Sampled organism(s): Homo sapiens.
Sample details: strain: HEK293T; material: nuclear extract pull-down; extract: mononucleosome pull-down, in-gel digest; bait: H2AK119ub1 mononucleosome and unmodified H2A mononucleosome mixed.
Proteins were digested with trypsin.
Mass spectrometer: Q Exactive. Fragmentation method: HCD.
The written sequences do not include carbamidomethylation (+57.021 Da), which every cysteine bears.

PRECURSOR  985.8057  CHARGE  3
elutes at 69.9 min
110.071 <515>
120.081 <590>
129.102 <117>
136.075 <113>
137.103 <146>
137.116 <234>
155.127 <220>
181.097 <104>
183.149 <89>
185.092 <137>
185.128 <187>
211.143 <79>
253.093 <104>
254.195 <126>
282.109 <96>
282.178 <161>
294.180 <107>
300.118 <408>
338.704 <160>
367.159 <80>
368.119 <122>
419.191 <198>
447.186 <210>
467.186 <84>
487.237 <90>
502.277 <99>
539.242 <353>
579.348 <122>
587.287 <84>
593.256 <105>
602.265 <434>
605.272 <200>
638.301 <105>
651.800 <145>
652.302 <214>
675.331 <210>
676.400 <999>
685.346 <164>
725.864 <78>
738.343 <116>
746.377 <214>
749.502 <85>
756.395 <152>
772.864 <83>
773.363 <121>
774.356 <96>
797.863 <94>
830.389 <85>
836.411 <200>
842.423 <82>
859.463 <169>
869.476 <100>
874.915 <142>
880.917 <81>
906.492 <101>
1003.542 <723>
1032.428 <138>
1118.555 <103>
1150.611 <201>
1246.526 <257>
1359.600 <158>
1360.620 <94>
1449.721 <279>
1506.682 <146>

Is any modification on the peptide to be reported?
Reportable modification: yes; a heavy SILAC label on K1 and a heavy SILAC label on R26.

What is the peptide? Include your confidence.
K[Label:13C(6)15N(2)]TSFDQDSDVDIFPSDFPTEPPSLPR[Label:13C(6)15N(4)] (confident, 99%)

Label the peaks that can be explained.
676.400,y(6)
1003.542,y(9)
120.081,imm(F)
300.118,internal PSD
1449.721,y(13)
1246.526,b(11)
447.186,internal FPSD
1150.611,y(10)
185.128,y(1)
282.178,y(2)
338.704,y(6)^2+
1359.600,b(12)
1506.682,b(13)
1032.428,b(9)
579.348,y(5)
906.492,y(8)
502.277,y(9)^2+
282.109,internal PSD-H2O
587.287,b(5)

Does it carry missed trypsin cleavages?
Count: 0.